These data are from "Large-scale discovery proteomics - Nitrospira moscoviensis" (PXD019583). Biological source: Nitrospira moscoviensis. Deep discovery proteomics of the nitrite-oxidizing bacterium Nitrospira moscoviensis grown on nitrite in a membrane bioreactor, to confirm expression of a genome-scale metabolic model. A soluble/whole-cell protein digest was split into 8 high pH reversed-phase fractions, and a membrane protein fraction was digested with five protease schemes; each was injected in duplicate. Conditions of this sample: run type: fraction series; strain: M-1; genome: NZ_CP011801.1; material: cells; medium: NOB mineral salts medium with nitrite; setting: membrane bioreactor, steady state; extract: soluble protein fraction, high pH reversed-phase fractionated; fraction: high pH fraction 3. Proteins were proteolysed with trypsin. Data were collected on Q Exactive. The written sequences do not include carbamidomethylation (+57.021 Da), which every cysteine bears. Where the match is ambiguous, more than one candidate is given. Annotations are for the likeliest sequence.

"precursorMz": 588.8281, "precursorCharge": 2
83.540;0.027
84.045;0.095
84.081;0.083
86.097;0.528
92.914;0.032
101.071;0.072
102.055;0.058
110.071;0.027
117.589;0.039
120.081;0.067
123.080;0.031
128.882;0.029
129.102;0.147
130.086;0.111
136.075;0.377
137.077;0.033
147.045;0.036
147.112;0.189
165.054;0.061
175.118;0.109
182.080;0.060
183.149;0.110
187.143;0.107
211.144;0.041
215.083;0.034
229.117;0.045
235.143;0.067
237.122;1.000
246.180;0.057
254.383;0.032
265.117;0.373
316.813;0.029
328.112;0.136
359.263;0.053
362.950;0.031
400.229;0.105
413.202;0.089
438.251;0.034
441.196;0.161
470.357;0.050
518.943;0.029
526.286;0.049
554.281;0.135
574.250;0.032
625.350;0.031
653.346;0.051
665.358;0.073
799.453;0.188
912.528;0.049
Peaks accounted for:
mz,ion
84.081,Imm-K-NH3
86.097,Imm-L/I
129.102,y1-H2O
130.086,y1-NH3
136.075,Imm-Y
137.077,Imm-Y iso1
147.112,y1
183.149,internal-LP-CO
211.144,internal-LP
229.117,internal-DI
237.122,a2
246.180,y2
265.117,b2
328.112,internal-PDD
359.263,y3
400.229,y7^2+
441.196,internal-LPDD
554.281,internal-PDDIL
653.346,internal-PDDILV
799.453,y7
912.528,y8
Sequence: TYLPDDILVK
Probability correct: 99%
PTMs: none
Molecular formula: C55H89N11O17
Theoretical neutral mass: 1175.6438 Da
Matched intensity: 74%
Bonds covered: 5 of 9
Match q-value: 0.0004
Protein: asparagine synthase (glutamine-hydrolyzing) (NITMOv2_3394, A0A0K2GFQ5)
Residues: 486-495
Observed mass: 1175.642 Da
Stretches of unproven order: T1-Y2, P4-I7